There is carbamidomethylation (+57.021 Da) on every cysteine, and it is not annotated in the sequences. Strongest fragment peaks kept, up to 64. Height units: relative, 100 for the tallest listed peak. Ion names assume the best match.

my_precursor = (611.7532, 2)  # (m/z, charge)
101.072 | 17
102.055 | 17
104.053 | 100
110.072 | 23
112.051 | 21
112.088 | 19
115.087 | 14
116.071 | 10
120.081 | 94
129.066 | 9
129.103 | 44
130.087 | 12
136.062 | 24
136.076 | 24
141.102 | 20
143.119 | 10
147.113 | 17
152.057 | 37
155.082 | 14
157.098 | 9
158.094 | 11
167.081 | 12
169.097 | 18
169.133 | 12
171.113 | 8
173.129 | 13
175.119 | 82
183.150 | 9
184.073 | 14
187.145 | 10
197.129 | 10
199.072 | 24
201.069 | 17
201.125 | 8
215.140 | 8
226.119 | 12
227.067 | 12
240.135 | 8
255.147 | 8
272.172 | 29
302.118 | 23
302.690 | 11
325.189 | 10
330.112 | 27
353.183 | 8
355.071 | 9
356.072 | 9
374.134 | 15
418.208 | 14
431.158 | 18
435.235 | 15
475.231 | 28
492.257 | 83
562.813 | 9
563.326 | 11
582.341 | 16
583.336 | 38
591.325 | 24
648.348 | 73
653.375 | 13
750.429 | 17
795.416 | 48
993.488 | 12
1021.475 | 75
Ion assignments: y1 +R 175.119, y3 +PY 435.235, y4 +G 492.257, y5 +V 591.325, y6 +G 648.348, y7 +F 795.416, y1-NH3 158.094, y3-NH3 418.208, y4-NH3 475.231, y9-H3PO4 993.488, b2-H3PO4 201.069, b3-H3PO4 330.112, int(GV-CO) 129.103, int(GP) 155.082, int(GV) 157.098, imm E 102.055, imm M 104.053, imm R-NH3 112.088, imm F 120.081, imm Y 136.076
What it could be:
1. MS(+79.97)EFGVGPYR [99%]
Modified residues: phosphorylation on S2 | Calculated mass: 1221.4890 Da | Precursor error: +2.4 ppm | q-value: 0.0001 | Protein: PSP1 domain-containing protein (NCU01777, Q1K5Q2) | Protein positions: 369-378 | Measured neutral mass: 1221.492 Da | Order taken from the database: M1-E3, P8-Y9

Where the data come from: Organism of origin: Neurospora crassa. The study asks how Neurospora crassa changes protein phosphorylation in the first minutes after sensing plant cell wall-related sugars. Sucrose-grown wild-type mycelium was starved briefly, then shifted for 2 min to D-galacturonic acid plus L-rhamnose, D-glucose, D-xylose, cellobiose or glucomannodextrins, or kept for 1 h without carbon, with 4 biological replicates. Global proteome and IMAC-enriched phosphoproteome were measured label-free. Experimental condition: strain: FGSC 2489; genotype: wild type; medium: Vogel's salts, pre-grown on 2% sucrose; treatment: D-xylose; dose: 2 mM; time: 2 minute; extract: IMAC phosphopeptide enrichment. enzyme=trypsin. Measurements were performed with Q Exactive as the instrument.